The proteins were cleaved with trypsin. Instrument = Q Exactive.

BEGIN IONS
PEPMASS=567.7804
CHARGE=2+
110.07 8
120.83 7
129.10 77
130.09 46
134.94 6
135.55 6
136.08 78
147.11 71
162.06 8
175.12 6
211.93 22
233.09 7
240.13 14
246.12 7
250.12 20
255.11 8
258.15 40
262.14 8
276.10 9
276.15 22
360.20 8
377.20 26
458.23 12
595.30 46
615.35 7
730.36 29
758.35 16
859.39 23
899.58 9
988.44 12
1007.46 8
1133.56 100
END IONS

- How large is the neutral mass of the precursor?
  1133.546 Da. Working: subtract the proton mass 1.00728 from the m/z, then multiply by 2.

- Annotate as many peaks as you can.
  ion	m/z
imm. H	110.07
y(1)-H2O	129.10
y(1)-NH3	130.09
imm. Y	136.08
y(1)	147.11
b(2)-NH3	255.11
y(2)-H2O	258.15
y(2)	276.15
y(3)	377.20
b(4)	458.23
b(5)	595.30
a(6)	730.36
b(6)	758.35
b(7)	859.39
b(8)	988.44

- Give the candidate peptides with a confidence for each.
  1. DRVSHYTEK | very high, 99%

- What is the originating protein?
  UDP-N-acetylmuramoyl-tripeptide--D-alanyl-D-alanine ligase (murF, P96613), residues 409 to 417.

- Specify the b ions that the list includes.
  b4, b5, b6, b7 and b8.